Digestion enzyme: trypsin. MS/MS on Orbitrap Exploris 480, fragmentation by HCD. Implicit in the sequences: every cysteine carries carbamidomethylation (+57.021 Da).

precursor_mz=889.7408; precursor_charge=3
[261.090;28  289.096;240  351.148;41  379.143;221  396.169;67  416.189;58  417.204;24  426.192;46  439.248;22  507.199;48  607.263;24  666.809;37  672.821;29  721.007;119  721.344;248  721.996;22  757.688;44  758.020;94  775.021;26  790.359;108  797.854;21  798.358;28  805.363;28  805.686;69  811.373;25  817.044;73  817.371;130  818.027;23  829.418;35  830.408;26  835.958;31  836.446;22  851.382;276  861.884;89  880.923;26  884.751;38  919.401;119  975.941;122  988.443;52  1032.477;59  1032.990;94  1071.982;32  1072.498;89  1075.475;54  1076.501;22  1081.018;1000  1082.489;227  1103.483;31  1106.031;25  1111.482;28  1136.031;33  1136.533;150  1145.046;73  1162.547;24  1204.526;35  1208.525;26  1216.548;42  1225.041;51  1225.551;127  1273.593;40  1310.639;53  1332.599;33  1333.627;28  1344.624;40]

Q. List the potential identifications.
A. AFCQPIIDQFDKESHPFNCSAR (prob. 99%)

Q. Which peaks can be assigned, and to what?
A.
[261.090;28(unknown)  289.096;240(int CQ)  351.148;41(a3)  379.143;221(b3)  396.169;67(unknown)  416.189;58(unknown)  417.204;24(unknown)  426.192;46(y7 2+)  439.248;22(unknown)  507.199;48(b4)  607.263;24(y5)  666.809;37(y11 2+)  672.821;29(unknown)  721.007;119(unknown)  721.344;248(unknown)  721.996;22(unknown)  757.688;44(unknown)  758.020;94(unknown)  775.021;26(unknown)  790.359;108(unknown)  797.854;21(y13 2+)  798.358;28(y13 2+ isotope)  805.363;28(unknown)  805.686;69(unknown)  811.373;25(unknown)  817.044;73(y20 3+)  817.371;130(y20 3+ isotope)  818.027;23(unknown)  829.418;35(unknown)  830.408;26(b7)  835.958;31(unknown)  836.446;22(unknown)  851.382;276(y7)  861.884;89(y14 2+)  880.923;26(unknown)  884.751;38(unknown)  919.401;119(y15 2+)  975.941;122(y16 2+)  988.443;52(y8)  1032.477;59(y17 2+)  1032.990;94(unknown)  1071.982;32(unknown)  1072.498;89(y18-NH3 2+)  1075.475;54(y9)  1076.501;22(unknown)  1081.018;1000(y18 2+)  1082.489;227(unknown)  1103.483;31(unknown)  1106.031;25(unknown)  1111.482;28(unknown)  1136.031;33(y19-H2O 2+)  1136.533;150(y19-NH3 2+)  1145.046;73(y19 2+)  1162.547;24(unknown)  1204.526;35(y10)  1208.525;26(unknown)  1216.548;42(y20-NH3 2+)  1225.041;51(y20 2+)  1225.551;127(y20 2+ isotope)  1273.593;40(unknown)  1310.639;53(unknown)  1332.599;33(y11)  1333.627;28(unknown)  1344.624;40(unknown)]